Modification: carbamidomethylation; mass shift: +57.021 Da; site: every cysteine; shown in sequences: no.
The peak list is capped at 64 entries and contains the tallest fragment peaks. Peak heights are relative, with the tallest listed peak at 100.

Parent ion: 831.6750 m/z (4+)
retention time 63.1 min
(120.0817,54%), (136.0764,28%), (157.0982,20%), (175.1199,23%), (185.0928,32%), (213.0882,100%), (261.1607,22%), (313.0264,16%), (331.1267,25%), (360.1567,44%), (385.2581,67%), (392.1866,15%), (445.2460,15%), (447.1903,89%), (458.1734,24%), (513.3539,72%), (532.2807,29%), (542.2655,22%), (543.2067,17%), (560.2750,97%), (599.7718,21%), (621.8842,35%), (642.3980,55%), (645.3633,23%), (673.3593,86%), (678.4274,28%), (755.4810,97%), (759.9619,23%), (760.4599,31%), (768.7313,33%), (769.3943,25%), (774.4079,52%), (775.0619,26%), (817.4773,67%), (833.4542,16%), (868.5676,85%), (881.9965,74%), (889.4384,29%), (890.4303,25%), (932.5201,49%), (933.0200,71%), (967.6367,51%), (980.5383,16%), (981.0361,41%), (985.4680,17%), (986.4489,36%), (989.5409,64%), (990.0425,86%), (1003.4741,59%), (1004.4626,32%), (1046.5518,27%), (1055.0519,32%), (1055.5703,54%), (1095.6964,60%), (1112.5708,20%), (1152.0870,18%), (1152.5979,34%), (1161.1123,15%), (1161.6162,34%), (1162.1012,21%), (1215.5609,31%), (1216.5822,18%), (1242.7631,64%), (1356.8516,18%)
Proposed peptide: SPFDIITDNPDMNTEDYLFQVILEKPIR [98%]
PTMs: none; Formula: C150H231N35O48S; Calculated mass: 3322.6431 Da; Bond coverage: 24 of 27; Protein: Protein kinase C zeta type (PRKCZ, Q05513); Residues: 449-476; Species: Homo sapiens; Residues the ladder does not order: S1-P2, F3-D4, P26-I27
Identified fragments: internal PD at 213.0882, b5 at 560.2750, y6 at 755.4810, b4 at 447.1903, y16++ iso1 at 990.0425, b6 at 673.3593, y7 at 868.5676, y14++ at 881.9965, y4 at 513.3539, y15++ iso1 at 933.0200, y3 at 385.2581, y13++ at 817.4773, y10 at 1242.7631, y16++ at 989.5409, y9 at 1095.6964, b9 at 1003.4741, y5 at 642.3980, F immonium at 120.0817, b7 at 774.4079, y8 at 967.6367, y15++ at 932.5201, internal PFD at 360.1567, y16-NH3++ at 981.0361, b9-NH3 at 986.4489, y10++ at 621.8842, y19-NH3++ at 1152.5979, y19++ iso1 at 1161.6162, b2 at 185.0928, b11 at 1215.5609, y12++ iso1 at 760.4599, a5 at 532.2807, b8 at 889.4384, Y immonium at 136.0764, y11++ at 678.4274, y17-NH3++ at 1046.5518, internal TDN at 331.1267, internal NPDM at 458.1734, a6 at 645.3633, y1 at 175.1199, y12++ at 759.9619, internal LF at 261.1607, b5-H2O at 542.2655, a2 at 157.0982, y18++ at 1112.5708, y19-H2O++ at 1152.0870, b9-H2O at 985.4680, y16-H2O++ at 980.5383, y19++ at 1161.1123, internal DYL at 392.1866

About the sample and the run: Species of origin: Homo sapiens. The protease used was trypsin. Fragmented by HCD.